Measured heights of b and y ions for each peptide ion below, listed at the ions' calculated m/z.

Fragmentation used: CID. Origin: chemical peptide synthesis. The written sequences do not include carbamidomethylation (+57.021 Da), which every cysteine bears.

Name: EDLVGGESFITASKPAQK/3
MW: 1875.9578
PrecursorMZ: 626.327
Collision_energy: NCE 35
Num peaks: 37
222.134 1 y4++
245.077 9 b2
275.171 1 y2
286.182 1 y5++
346.208 1 y3
358.161 19 b3
365.216 2 y7++
415.740 3 y8++
443.261 4 y4
457.229 19 b4
472.282 2 y9++
514.251 4 b5
545.816 8 y10++
571.272 2 b6
571.356 2 y5
589.332 34 y11++
653.854 28 y12++
658.388 2 y6
682.364 130 y13++
700.315 3 b7
710.875 999 y14++
717.859 2 b14++
729.425 3 y7
760.409 183 y15++
766.386 2 b15++
787.347 1 b8
801.904 2 b16++
816.951 48 y16++
830.473 1 y8
874.465 7 y17++
934.415 1 b9
943.557 1 y9
1047.499 1 b10
1090.625 1 y10
1177.658 1 y11
1306.616 1 b13
1306.700 1 y12

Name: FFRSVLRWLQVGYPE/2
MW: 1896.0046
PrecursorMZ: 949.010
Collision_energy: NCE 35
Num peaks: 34
295.144 33 b2
408.177 51 y3
451.245 172 b3
453.769 66 b7++
465.198 30 y4
538.277 105 b4
564.266 40 y5
574.298 60 y9++
603.351 143 b9++
637.346 123 b5
667.380 484 b10++
680.375 64 y11++
692.325 56 y6
716.914 174 b11++
723.891 55 y12++
745.425 743 b12++
750.430 192 b6
805.409 71 y7
826.957 793 b13++
875.475 999 y14++
875.483 999 b14++
906.531 272 b7
991.488 45 y8
1092.610 63 b8
1147.589 148 y9
1205.694 73 b9
1260.674 135 y10
1333.753 28 b10
1359.742 135 y11
1432.821 29 b11
1446.774 480 y12
1489.843 41 b12
1602.875 2 y13
1652.906 20 b13

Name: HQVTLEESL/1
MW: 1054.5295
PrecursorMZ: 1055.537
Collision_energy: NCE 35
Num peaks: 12
348.177 15 y3
365.193 117 b3
466.241 63 b4
477.219 3 y4
579.325 247 b5
590.303 15 y5
691.351 64 y6
708.367 576 b6
790.419 111 y7
837.410 999 b7
918.478 79 y8
924.442 679 b8

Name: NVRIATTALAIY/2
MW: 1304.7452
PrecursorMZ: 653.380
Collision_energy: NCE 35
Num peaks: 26
182.081 1 y1
214.119 3 b2
295.165 51 y2
328.198 3 b6++
366.202 27 y3
370.220 16 b3
414.240 7 b8++
470.782 62 b9++
479.286 24 y4
483.304 25 b4
506.301 500 b10++
546.824 12 y10++
550.324 19 y5
554.341 113 b5
562.843 999 b11++
596.358 12 y11++
752.419 11 y7
756.436 19 b7
823.456 13 y8
827.473 34 b8
936.540 11 y9
940.557 64 b9
1011.595 236 b10
1092.641 11 y10
1124.679 25 b11
1191.710 1 y11